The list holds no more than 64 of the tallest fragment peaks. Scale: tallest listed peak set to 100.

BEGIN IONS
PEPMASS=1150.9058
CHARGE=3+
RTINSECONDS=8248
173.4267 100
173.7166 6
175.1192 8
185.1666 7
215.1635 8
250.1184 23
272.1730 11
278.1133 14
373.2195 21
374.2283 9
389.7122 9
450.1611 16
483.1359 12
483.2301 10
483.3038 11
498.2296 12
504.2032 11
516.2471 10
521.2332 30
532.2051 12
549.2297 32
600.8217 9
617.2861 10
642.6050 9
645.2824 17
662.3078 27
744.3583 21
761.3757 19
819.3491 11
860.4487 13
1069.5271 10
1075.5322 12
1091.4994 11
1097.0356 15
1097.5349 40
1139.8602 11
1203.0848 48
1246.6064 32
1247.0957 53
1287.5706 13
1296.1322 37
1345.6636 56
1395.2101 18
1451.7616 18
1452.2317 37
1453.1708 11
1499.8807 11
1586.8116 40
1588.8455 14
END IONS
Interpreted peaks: {"175.1192": "y(1)", "272.1730": "y(2)", "373.2195": "y(3)", "1586.8116": "y(13)", "1097.0356": "y(18)^2", "1203.0848": "y(20)^2", "1246.6064": "y(21)^2", "1296.1322": "y(22)^2", "1345.6636": "y(23)^2", "1395.2101": "y(24)^2", "1451.7616": "y(25)^2", "278.1133": "b(2)", "450.1611": "b(4)", "549.2297": "b(5)", "662.3078": "b(6)", "761.3757": "b(7)", "860.4487": "b(8)", "532.2051": "b(5)-NH3", "645.2824": "b(6)-NH3", "744.3583": "b(7)-NH3", "250.1184": "a(2)", "521.2332": "a(5)"}
Candidates:
#1 NYDGVLVVVSPDTETFQPNLDEFEQKITPR (90%)
Backbone bonds with an ion: 13 of 29
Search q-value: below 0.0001
Observed mass: 3449.696 Da
Order not shown by the fragments: N1-Y2, D3-G4, P11-D12, T13-Q17, P18-I27

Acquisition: Experimental condition: material: cell lysate; treatment: vehicle (DMSO); time: 4 h. Protease used: trypsin. Instrument | Orbitrap Fusion.